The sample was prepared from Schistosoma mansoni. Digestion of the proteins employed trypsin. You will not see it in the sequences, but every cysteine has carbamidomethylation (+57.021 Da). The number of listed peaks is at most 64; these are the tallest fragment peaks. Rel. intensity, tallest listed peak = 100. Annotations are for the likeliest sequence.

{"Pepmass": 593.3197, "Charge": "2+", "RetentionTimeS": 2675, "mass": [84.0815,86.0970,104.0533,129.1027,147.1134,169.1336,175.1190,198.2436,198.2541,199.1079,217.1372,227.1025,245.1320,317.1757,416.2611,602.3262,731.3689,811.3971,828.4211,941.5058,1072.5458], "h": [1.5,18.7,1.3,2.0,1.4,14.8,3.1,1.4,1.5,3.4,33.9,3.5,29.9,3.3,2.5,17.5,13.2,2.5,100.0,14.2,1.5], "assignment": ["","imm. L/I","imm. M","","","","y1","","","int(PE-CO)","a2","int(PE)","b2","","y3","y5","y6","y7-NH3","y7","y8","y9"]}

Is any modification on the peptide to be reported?
No, none.

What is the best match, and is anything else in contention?
IMIPEGEQLR
How sure: confident, 99%
Competing matches: none close

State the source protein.
Basement membrane-specific heparan sulfate proteoglycan core protein (A0A5K4F322), residues 2261 to 2270; the same sequence is also encoded elsewhere (other genes: 1).